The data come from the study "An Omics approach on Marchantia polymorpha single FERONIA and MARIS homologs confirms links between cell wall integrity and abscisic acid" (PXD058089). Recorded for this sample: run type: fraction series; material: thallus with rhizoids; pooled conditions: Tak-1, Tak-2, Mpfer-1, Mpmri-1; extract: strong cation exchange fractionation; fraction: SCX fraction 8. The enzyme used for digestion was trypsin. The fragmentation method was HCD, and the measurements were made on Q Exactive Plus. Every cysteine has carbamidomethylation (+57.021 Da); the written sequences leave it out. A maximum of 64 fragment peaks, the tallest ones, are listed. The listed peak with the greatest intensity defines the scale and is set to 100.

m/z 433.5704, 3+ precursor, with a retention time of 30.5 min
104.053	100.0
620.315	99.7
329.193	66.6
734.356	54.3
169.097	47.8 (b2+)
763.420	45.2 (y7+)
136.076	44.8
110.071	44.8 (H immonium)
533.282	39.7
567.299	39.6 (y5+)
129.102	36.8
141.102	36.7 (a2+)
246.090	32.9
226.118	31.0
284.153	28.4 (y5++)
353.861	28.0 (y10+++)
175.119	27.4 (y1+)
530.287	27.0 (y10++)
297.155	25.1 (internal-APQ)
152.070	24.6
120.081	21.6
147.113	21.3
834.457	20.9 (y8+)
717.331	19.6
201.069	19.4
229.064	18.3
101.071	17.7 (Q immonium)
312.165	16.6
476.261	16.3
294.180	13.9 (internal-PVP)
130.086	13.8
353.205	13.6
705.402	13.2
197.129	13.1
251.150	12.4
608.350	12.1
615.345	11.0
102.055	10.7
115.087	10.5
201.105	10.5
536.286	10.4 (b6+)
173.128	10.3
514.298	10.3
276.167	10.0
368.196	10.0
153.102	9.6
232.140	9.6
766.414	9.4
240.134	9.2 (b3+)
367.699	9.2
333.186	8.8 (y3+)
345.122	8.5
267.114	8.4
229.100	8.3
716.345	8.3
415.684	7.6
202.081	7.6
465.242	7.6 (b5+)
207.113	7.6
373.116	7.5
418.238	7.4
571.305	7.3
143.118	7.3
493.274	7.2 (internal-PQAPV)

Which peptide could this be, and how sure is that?
APAPQAPVPHASR
Conf.: very high, 99%
Lower-ranked matches: nothing close